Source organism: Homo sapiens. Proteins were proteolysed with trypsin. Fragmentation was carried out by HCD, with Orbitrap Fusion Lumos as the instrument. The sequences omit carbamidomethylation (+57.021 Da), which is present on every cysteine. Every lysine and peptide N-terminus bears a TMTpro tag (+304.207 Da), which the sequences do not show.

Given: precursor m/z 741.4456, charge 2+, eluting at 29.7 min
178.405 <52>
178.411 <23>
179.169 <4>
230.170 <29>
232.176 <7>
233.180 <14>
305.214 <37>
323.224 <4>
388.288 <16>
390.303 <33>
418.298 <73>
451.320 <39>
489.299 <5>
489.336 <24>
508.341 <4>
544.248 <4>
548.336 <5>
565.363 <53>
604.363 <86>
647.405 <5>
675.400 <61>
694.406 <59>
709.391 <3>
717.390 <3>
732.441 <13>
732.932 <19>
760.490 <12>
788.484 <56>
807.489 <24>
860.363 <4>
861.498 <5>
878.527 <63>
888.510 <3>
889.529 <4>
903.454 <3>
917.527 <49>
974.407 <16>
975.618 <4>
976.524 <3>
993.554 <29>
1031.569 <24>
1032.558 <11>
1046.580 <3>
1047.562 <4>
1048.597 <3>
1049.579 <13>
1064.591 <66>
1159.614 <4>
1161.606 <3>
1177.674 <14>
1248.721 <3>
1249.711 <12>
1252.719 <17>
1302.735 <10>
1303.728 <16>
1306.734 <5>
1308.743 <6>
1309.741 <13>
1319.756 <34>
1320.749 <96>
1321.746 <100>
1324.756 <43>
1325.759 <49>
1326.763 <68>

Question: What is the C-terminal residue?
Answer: Lysine (K).

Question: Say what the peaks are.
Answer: 451.32 [y1 +K], 565.36 [y2 +N], 694.41 [y3 +E], 807.49 [y4 +I], 878.53 [y5 +A], 993.55 [y6 +D], 1064.59 [y7 +A], 418.30 [b1 +I], 489.34 [b2 +A], 604.36 [b3 +D], 675.40 [b4 +A], 788.48 [b5 +I], 917.53 [b6 +E], 1031.57 [b7 +N], 548.34 [y2-17], 861.50 [y5-17], 976.52 [y6-17], 1046.58 [y7-18], 1047.56 [y7-17], 390.30 [a1], 647.41 [a4], 760.49 [a5], 889.53 [a6], 732.44 [p-18^2+], 732.93 [p-17^2+], 305.21 [intact tag]

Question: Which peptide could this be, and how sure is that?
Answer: IADAIENK, 0.99